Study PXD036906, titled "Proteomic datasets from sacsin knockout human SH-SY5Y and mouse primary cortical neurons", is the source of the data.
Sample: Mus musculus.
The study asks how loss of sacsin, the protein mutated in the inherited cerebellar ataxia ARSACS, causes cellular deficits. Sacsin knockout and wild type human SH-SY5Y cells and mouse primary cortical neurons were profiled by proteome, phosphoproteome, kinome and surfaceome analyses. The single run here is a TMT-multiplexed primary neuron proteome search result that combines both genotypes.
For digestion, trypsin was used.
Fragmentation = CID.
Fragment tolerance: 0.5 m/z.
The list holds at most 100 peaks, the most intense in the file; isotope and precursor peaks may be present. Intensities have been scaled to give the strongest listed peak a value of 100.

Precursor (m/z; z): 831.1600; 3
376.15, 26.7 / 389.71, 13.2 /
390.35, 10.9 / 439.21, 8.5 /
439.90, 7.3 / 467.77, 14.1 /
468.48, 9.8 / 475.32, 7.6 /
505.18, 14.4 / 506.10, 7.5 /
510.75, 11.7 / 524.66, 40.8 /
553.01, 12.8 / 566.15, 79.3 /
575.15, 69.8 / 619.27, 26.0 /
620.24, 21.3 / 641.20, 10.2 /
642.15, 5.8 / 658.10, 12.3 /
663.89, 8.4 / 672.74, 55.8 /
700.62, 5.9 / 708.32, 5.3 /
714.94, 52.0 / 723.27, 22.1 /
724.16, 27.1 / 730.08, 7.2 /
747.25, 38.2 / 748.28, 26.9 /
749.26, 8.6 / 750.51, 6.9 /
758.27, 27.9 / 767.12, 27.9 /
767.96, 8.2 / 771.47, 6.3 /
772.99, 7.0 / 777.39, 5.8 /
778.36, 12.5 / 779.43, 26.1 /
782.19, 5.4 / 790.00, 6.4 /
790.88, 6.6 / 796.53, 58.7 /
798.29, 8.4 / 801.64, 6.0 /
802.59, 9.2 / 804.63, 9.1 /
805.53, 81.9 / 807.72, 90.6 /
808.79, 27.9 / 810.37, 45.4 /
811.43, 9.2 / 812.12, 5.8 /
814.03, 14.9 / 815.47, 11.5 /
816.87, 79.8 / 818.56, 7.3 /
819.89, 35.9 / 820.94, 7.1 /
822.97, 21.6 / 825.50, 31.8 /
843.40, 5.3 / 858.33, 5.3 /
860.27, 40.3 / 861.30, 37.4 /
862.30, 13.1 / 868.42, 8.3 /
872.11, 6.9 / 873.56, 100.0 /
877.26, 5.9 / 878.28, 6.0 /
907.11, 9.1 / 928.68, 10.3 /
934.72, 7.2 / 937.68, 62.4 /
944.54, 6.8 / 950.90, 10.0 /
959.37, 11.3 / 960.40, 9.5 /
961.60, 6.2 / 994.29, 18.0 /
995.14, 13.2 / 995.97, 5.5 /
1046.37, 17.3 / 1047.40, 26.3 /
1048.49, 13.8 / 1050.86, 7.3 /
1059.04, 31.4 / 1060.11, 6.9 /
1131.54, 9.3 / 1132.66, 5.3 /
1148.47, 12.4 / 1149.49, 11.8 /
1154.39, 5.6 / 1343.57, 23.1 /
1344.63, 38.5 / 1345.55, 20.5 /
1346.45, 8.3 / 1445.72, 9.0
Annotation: 376.15 [y1], 505.18 [y2], 619.27 [y3], 747.25 [y4], 860.27 [y5], 959.37 [y6], 1046.37 [y7], 1343.57 [y10], 672.74 [y10^2], 779.43 [y12^2], 807.72 [y13^2], 641.20 [b4], 778.36 [b5], 389.71 [b5^2], 877.26 [b6], 467.77 [b7^2], 1047.40 [b8], 524.66 [b8^2], 1148.47 [b9], 575.15 [b9^2], 1445.72 [b12], 767.12 [b13^2], 816.87 [b14^2], 994.29 [b17^2], 1059.04 [b18^2], 843.40 [y5-NH3], 723.27 [b12^2 or y11^2], 1048.49 [b8+i]
Best hit: [TMT6plex]-LIGQHVGLTPSISVLQNEK[TMT6plex]
Confidence: confident, 99%
Mods: a TMT 6/10/11-plex tag on the N-terminus and a TMT 6/10/11-plex tag on K19; Calculated mass: 2490.4576 Da; Mass error: +0.2 ppm; Share of listed intensity explained: 39%; Bonds covered: 13 of 18; From protein: Transient receptor potential cation channel subfamily M member 3 (Trpm3, J9SQF3); Protein positions: 92-110; Taxon: Mus musculus; Precursor neutral mass: 2490.458 Da